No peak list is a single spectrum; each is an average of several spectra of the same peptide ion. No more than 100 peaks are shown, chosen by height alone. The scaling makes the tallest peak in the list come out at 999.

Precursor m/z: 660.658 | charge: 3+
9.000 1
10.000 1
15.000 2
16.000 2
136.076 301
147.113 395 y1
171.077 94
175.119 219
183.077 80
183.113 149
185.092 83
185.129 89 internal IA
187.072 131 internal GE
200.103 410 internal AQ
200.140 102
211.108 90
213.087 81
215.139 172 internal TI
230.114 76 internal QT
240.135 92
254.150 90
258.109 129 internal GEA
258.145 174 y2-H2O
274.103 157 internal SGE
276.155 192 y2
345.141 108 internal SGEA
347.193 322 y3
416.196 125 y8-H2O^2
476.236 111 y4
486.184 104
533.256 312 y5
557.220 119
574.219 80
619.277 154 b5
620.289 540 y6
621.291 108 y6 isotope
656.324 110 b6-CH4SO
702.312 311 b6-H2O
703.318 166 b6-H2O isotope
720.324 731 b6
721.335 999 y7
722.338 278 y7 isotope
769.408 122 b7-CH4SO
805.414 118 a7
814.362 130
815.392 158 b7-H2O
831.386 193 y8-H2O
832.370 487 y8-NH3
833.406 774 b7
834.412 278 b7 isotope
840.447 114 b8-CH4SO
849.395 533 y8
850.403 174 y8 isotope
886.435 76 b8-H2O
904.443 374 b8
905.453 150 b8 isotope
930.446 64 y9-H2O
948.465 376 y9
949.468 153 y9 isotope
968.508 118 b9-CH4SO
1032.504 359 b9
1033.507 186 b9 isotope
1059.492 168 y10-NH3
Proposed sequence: KLM[Oxidation]DDTIAQVQTSGEAEK (prob. 0.99)
Modifications: oxidation on M3
Elemental formula: C81H138N22O33S
Protein's organism: Escherichia coli
Order not fixed by the main ion series: K1-D5

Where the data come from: The sample was sourced from Escherichia coli. Tandem mass spectra were obtained by HCD.